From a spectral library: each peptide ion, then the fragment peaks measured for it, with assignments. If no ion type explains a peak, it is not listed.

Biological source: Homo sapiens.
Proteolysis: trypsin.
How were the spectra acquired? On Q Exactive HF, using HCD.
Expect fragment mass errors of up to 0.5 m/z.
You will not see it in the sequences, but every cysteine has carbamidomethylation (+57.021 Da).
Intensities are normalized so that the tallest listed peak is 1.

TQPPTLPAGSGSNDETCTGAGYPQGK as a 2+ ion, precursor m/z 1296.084
-----
136.15, 0.07 imm. Y
186.14, 0.08 y2-H2O
204.22, 0.18 y2
212.23, 0.04 b2-H2O
230.11, 0.19 b2
314.19, 0.07 y3-H2O
315.18, 0.12 y3-NH3
332.22, 0.09 y3
411.24, 0.11 y4-H2O
412.28, 0.15 y4-NH3
429.21, 1.00 y4
430.18, 0.17 y4+i
574.38, 0.04 y5-H2O
592.28, 0.12 y5
610.44, 0.05 a6
620.42, 0.04 b6-H2O
638.44, 0.10 b6
649.32, 0.12 y6
650.42, 0.05 y6+i
703.27, 0.04 y7-NH3
760.31, 0.06 y8-NH3
777.41, 0.14 y8
821.52, 0.09 y16^2
878.35, 0.08 y9
879.30, 0.05 y9+i
1038.41, 0.05 y10
1094.62, 0.10 b12
1139.55, 0.07 y11
1181.84, 0.11 y24^2
1306.51, 0.05 b14-NH3
-----
Estimated probability: 0.99